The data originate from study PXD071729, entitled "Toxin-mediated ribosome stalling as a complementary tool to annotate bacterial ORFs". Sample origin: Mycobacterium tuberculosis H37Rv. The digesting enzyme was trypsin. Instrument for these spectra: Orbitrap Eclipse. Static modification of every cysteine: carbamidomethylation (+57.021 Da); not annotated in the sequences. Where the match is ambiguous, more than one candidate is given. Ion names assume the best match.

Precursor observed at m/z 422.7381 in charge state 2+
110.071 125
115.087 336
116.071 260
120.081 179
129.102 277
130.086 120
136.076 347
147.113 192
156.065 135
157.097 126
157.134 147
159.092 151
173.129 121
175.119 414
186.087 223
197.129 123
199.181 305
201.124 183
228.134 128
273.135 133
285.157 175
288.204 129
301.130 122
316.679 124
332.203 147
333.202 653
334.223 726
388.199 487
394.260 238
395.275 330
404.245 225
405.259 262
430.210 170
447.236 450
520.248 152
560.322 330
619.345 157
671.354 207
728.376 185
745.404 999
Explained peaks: 147.113 y1 | 447.236 y3 | 560.322 y4 | 745.404 y6 | 157.097 b2 | 285.157 b3 | 130.086 y1-NH3 | 430.210 y3-NH3 | 671.354 y5-NH3 | 728.376 y6-NH3 | 129.102 a2 | 159.092 Imm-W
Suggested sequence: VGQINWK (confidence 0.99)
Calculated mass: 843.4603 Da; Protein: Penicillin-binding protein 1A (ponA1, P71707); Measured neutral mass: 843.462 Da; Residues whose order the peaks leave open: N5-W6